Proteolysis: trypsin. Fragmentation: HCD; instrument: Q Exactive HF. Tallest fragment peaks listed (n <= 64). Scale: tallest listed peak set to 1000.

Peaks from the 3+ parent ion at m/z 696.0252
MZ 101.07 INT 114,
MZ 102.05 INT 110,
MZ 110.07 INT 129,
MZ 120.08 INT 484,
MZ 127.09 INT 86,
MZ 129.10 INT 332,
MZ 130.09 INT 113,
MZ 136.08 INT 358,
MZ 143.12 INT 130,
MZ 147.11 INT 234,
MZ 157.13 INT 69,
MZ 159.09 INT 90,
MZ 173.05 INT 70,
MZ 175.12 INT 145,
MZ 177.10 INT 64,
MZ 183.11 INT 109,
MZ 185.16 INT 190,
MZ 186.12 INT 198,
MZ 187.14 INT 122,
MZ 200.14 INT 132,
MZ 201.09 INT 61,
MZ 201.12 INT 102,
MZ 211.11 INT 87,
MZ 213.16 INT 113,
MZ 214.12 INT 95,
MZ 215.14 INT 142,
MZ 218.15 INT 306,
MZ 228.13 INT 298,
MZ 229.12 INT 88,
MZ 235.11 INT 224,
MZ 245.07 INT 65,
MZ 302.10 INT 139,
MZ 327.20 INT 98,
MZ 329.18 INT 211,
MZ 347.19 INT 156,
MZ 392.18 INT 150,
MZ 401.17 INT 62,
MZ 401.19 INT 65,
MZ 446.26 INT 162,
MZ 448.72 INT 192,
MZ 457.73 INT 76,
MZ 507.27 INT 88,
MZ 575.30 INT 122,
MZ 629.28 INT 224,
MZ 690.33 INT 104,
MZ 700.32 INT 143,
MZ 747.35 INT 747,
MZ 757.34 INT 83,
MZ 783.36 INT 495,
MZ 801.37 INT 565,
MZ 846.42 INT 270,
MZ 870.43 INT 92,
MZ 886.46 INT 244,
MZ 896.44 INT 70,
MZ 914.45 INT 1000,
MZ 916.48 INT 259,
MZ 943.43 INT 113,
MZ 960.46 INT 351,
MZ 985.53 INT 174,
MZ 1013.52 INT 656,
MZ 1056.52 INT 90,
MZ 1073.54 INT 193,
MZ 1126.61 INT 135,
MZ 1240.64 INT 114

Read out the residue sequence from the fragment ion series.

Precursor: m/z 696.0252; charge: 3+; neutral mass: 2085.054 Da.

y series, C-terminal residue first, counted from water plus a proton (19.018):
y1 147.11: +128.09 = K
y2 218.15: +71.04 = A
y3 347.19: +129.04 = E
y4 446.26: +99.07 = V
y5 575.30: +129.04 = E
y6 690.33: +115.03 = D
y7 747.35: +57.02 = G
y8 846.42: +99.07 = V
y9 960.46: +114.04 = N
y10 1073.54: +113.08 = L/I
MH+ exceeds the last y ion by 1012.52, corresponding to an unassigned stretch

b series, N-terminal residue first, counted from a proton (1.007):
b? 629.28: +628.27 = an unassigned stretch
b? 700.32: +71.04 = A
b? 801.37: +101.05 = T
b? 914.45: +113.08 = L/I
b? 1013.52: +99.07 = V
b? 1126.61: +113.09 = L/I
b? 1240.64: +114.03 = N

These singly charged ions give only part of the sequence: [gap 628.27]ATLVLNVGDEVEAK. Any L could be I.

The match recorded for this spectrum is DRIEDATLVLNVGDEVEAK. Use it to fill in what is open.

DRIED weighs 628.282, for the gap of 628.27.
The whole peptide comes to 2085.059 Da, against 2085.054 measured.

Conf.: 98%
Peak assignments: 102.05 [imm E], 129.10 [y1-18], 130.09 [y1-17], 147.11 [y1], 173.05 [int GD], 185.16 [int LV-28], 186.12 [int NV-28], 187.14 [int TL-28], 200.14 [y2-18], 201.09 [int EA], 201.12 [y2-17], 211.11 [int EV-18], 213.16 [int LV], 214.12 [int NV], 215.14 [int TL], 218.15 [y2], 228.13 [int LN], 229.12 [int EV], 245.07 [int ED], 302.10 [int GDE], 327.20 [int VLN], 329.18 [y3-18], 347.19 [y3], 392.18 [b7-18^2], 401.19 [b7^2], 446.26 [y4], 448.72 [b8-18^2], 457.73 [b8^2], 507.27 [b9^2], 575.30 [y5], 629.28 [b5], 690.33 [y6], 700.32 [b6], 747.35 [y7], 783.36 [b7-18], 801.37 [b7], 846.42 [y8], 886.46 [a8], 896.44 [b8-18], 914.45 [b8], 943.43 [y9-17], 960.46 [y9], 985.53 [a9], 1013.52 [b9], 1056.52 [y10-17], 1073.54 [y10], 1126.61 [b10], 1240.64 [b11]